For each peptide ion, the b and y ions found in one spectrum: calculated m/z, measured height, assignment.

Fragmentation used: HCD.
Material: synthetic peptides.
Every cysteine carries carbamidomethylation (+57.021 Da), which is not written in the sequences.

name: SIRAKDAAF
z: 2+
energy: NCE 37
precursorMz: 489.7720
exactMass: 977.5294
peak_mz: [166.086, 201.123, 237.123, 278.682, 336.195, 357.224, 371.714, 407.233, 428.262, 551.282, 556.357, 671.383, 742.421, 778.421, 813.458]
y: [0.85, 0.07, 0.26, 0.02, 0.33, 0.20, 0.56, 0.17, 0.09, 0.01, 0.34, 1.00, 0.47, 0.04, 0.23]
ion: ["y1", "b2", "y2", "b5^2", "b6^2", "b3", "b7^2", "b8^2", "b4", "y5", "b5", "b6", "b7", "y7", "b8"]

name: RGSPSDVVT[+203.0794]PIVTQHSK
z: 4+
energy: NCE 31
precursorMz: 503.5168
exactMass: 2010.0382
peak_mz: [147.113, 234.145, 300.640, 301.162, 350.175, 371.204, 399.709, 406.735, 455.261, 485.247, 499.262, 600.274, 607.325, 699.342, 798.410, 812.462, 899.465, 909.515]
y: [0.01, 0.03, 0.03, 0.10, 0.05, 0.06, 0.03, 0.03, 0.39, 0.06, 0.03, 1.00, 0.03, 0.61, 0.18, 0.07, 0.05, 0.49]
ion: ["y1", "y2", "b6^2", "b3", "b7^2", "y3", "b8^2", "y7^2", "y8^2", "b5", "y4", "b6", "y9^2", "b7", "b8", "y7", "y15^2", "y8"]

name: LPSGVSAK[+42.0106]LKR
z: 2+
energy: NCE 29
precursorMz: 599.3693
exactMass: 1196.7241
peak_mz: [175.119, 211.144, 298.176, 303.214, 355.198, 416.298, 450.785, 454.266, 494.301, 542.827, 586.404, 657.441, 744.473, 782.441, 843.541, 900.562, 987.595, 1084.647]
y: [0.05, 0.06, 0.03, 0.02, 0.01, 0.02, 0.04, 0.05, 0.12, 1.00, 0.02, 0.05, 0.18, 0.01, 0.03, 0.09, 0.28, 0.06]
ion: ["y1", "b2", "b3", "y2", "b4", "y3", "y8^2", "b5", "y9^2", "y10^2", "y4", "y5", "y6", "b8", "y7", "y8", "y9", "y10"]

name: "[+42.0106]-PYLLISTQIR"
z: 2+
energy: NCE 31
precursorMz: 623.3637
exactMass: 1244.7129
peak_mz: [175.119, 288.203, 303.134, 416.218, 517.309, 529.302, 604.341, 642.386, 717.425, 729.418, 830.509, 943.594, 1106.657]
y: [0.10, 0.10, 0.95, 1.00, 0.20, 0.41, 0.64, 0.07, 0.93, 0.01, 0.62, 0.15, 0.05]
ion: ["y1", "y2", "b2", "b3", "y4", "b4", "y5", "b5", "y6", "b6", "y7", "y8", "y9"]

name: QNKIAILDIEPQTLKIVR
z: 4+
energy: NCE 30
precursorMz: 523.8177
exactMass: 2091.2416
peak_mz: [175.119, 278.166, 318.875, 334.708, 365.253, 371.204, 387.271, 391.250, 399.584, 429.282, 448.764, 475.621, 477.808, 484.288, 515.366, 542.330, 555.325, 598.872, 628.450, 656.385, 668.409, 712.927, 729.498, 781.493, 857.557, 896.520, 954.609, 1083.652]
y: [0.03, 0.01, 0.01, 0.02, 0.01, 0.02, 0.03, 0.01, 0.01, 0.03, 0.03, 0.01, 1.00, 0.03, 0.05, 0.20, 0.09, 0.22, 0.03, 0.58, 0.25, 0.17, 0.09, 0.02, 0.04, 0.09, 0.25, 0.03]
ion: ["y1", "b5^2", "y8^3", "b6^2", "y6^2", "b3", "y3", "b7^2", "y10^3", "y7^2", "b8^2", "y12^3", "y8^2", "b4", "y4", "y9^2", "b5", "y10^2", "y5", "y11^2", "b6", "y12^2", "y6", "b7", "y7", "b8", "y8", "y9"]

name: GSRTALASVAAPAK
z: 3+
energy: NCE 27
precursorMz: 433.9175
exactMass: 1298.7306
peak_mz: [147.113, 218.150, 237.127, 278.676, 293.669, 301.162, 315.203, 322.192, 329.188, 372.704, 386.240, 402.210, 422.238, 457.277, 473.247, 500.295, 556.345, 586.331, 643.377, 657.368, 714.414, 744.400, 843.468]
y: [0.09, 0.04, 0.02, 0.05, 0.03, 0.02, 0.72, 0.02, 0.05, 0.04, 0.28, 0.02, 0.02, 1.00, 0.21, 0.01, 0.25, 0.42, 0.36, 0.36, 0.14, 0.35, 0.06]
ion: ["y1", "y2", "b5^2", "y6^2", "b6^2", "b3", "y3", "y7^2", "b7^2", "b8^2", "y4", "b4", "b9^2", "y5", "b5", "y11^2", "y6", "b6", "y7", "b7", "y8", "b8", "b9"]

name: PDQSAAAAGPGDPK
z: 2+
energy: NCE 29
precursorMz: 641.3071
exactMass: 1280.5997
peak_mz: [147.113, 213.087, 244.166, 341.146, 359.193, 428.178, 499.215, 513.267, 535.267, 570.288, 712.362, 769.348, 783.400, 854.437, 923.422, 941.469, 1038.449, 1069.527, 1184.554]
y: [0.04, 0.20, 1.00, 0.38, 0.02, 0.11, 0.11, 0.10, 0.03, 0.25, 0.28, 0.05, 0.28, 0.14, 0.01, 0.19, 0.26, 0.07, 0.08]
ion: ["y1", "b2", "y2", "b3", "y3", "b4", "b5", "y5", "y12^2", "y6", "y8", "b9", "y9", "y10", "b11", "y11", "b12", "y12", "y13"]

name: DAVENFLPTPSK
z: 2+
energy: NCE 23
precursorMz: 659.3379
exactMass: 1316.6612
peak_mz: [147.113, 187.071, 234.145, 286.140, 331.198, 415.182, 432.245, 516.772, 529.225, 529.298, 566.306, 642.382, 676.294, 789.378, 886.430, 903.493, 987.478, 1032.536, 1131.604, 1171.563]
y: [0.03, 0.29, 0.02, 0.34, 0.45, 0.13, 0.06, 0.04, 0.05, 1.00, 0.20, 0.37, 0.22, 0.18, 0.02, 0.43, 0.07, 0.64, 0.08, 0.01]
ion: ["y1", "b2", "y2", "b3", "y3", "b4", "y4", "y9^2", "b5", "y5", "y10^2", "y6", "b6", "b7", "b8", "y8", "b9", "y9", "y10", "b11"]

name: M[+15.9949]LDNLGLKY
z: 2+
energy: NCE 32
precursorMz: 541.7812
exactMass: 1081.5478
peak_mz: [182.081, 261.127, 310.176, 376.154, 423.260, 480.282, 490.197, 593.366, 603.281, 660.302, 707.409, 773.386, 822.436, 935.520]
y: [0.32, 0.31, 1.00, 0.15, 0.12, 0.50, 0.16, 0.17, 0.16, 0.13, 0.27, 0.06, 0.87, 0.27]
ion: ["y1", "b2", "y2", "b3", "y3", "y4", "b4", "y5", "b5", "b6", "y6", "b7", "y7", "y8"]